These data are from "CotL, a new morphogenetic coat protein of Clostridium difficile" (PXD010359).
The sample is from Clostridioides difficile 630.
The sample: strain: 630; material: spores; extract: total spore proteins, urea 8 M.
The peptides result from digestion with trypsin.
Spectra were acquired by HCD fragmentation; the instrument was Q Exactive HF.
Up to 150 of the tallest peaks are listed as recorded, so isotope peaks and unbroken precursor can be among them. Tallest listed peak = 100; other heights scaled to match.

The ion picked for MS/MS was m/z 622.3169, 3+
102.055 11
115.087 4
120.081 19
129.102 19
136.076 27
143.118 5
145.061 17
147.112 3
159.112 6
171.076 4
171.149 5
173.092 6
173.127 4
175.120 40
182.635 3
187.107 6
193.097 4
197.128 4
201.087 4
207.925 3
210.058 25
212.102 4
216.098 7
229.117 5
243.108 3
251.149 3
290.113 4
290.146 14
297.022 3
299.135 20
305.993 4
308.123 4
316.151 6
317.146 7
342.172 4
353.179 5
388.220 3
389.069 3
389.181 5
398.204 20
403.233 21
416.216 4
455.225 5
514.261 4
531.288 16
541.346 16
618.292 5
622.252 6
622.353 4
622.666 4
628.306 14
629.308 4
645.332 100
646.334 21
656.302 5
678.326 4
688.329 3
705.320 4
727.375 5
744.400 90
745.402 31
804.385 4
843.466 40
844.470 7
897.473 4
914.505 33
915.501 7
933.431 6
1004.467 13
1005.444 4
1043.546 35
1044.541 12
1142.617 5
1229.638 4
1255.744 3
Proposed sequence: SGATVGYSVEAVVNQLDR (very high, 99%)
Modified residues: none | Theoretical neutral mass: 1863.9327 Da | Error: -2.0 ppm | Intensity explained: 79% | Bond coverage: 15 of 17 | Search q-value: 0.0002 | Protein match: Carbon monoxide dehydrogenase (cooS1, Q189R4) | Species: Clostridioides difficile
Fragment annotation:
| m/z | ion |
|---|---|
| 102.055 | imm(E) |
| 136.076 | imm(Y) |
| 145.061 | b2 |
| 159.112 | SV-CO internal |
| 173.092 | AT internal |
| 175.120 | y1 |
| 187.107 | SV internal |
| 201.087 | EA internal |
| 216.098 | b3 |
| 229.117 | VE internal |
| 243.108 | NQ internal |
| 290.113 | GYS-H2O internal |
| 290.146 | y2 |
| 299.135 | b4-H2O |
| 308.123 | GYS internal |
| 316.151 | SVE internal |
| 317.146 | b4 |
| 388.220 | a5 |
| 398.204 | b5-H2O |
| 403.233 | y3 |
| 416.216 | b5 |
| 455.225 | b6-H2O |
| 514.261 | y4-NH3 |
| 531.288 | y4 |
| 618.292 | b7-H2O |
| 628.306 | y5-NH3 |
| 629.308 | y5-NH3+i |
| 645.332 | y5 |
| 646.334 | y5+i |
| 705.320 | b8-H2O |
| 727.375 | y6-NH3 |
| 744.400 | y6 |
| 745.402 | y6+i |
| 804.385 | b9-H2O |
| 843.466 | y7 |
| 844.470 | y7+i |
| 897.473 | y8-NH3 |
| 914.505 | y8 |
| 915.501 | y8+i |
| 933.431 | b10-H2O |
| 1004.467 | b11-H2O |
| 1043.546 | y9 |
| 1044.541 | y9+i |
| 1142.617 | y10 |
| 1229.638 | y11 |